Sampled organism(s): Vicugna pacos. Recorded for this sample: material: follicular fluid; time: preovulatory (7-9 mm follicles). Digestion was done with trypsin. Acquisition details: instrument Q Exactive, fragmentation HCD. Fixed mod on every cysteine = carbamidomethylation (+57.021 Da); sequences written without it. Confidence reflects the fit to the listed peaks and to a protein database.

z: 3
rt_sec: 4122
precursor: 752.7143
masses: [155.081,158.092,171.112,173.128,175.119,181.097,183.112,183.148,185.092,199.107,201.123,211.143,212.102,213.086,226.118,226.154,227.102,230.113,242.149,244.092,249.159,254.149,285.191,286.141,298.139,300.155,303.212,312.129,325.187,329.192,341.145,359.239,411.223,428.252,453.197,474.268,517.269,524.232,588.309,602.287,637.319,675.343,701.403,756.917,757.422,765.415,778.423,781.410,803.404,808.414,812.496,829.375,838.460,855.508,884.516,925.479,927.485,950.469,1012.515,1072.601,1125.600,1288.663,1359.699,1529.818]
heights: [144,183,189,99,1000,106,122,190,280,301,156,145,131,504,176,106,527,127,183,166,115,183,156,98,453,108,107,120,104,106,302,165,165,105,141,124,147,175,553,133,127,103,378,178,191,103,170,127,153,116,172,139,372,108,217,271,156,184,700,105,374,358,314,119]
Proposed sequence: PDQTDGLGLAYLSSHIANVER
P(correct): 99%
Calculated monoisotopic mass: 2255.1182 Da | Bonds covered: 11 of 20 | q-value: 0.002 | Termini: one end was not made by the enzyme
Fragment annotation: y1-NH3 = 158.092; int. GL = 171.112; int. LS-CO = 173.128; y1 = 175.119; int. LS-H2O = 183.112; a2 = 185.092; int. LS = 201.123; int. QT-H2O = 212.102; b2 = 213.086; int. QT = 230.113; int. GLA = 242.149; int. DQ = 244.092; int. DGL = 286.141; int. SSH = 312.129; b3 = 341.145; y4 = 517.269; y5 = 588.309; y8 = 925.479; y9 = 1012.515; y10 = 1125.600; y11 = 1288.663; y12 = 1359.699; y14 = 1529.818